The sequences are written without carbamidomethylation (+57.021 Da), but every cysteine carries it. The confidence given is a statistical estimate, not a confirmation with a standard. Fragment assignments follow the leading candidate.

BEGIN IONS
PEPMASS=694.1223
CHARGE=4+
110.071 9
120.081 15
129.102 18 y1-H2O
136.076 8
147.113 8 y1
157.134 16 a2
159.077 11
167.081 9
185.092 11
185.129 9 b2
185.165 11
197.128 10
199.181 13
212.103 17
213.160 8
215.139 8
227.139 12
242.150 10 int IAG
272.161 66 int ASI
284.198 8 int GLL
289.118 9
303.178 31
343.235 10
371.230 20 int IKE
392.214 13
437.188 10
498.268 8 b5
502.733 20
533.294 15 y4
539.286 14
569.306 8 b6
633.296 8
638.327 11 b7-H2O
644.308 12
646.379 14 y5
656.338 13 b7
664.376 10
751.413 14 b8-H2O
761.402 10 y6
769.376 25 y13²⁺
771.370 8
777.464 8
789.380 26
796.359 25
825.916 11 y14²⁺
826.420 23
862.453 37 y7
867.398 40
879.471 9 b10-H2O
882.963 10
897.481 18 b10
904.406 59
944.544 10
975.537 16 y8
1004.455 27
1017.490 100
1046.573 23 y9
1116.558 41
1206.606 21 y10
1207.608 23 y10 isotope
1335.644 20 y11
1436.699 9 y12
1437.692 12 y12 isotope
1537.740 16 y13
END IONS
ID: ALQNAASIAGLLLTTECAITDIKEEK
Est. probability: 0.99
Other possibilities: n/a
Chemical formula: C119H205N31O42S; Intensity explained: 42%

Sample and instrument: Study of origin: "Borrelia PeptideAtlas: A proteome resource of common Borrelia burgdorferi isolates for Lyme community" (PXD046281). Species of origin: Borreliella burgdorferi. Sample conditions: run type: fraction series; strain: B31-5A4; extract: total proteome, high pH reversed-phase fractionation; fraction: fraction 7.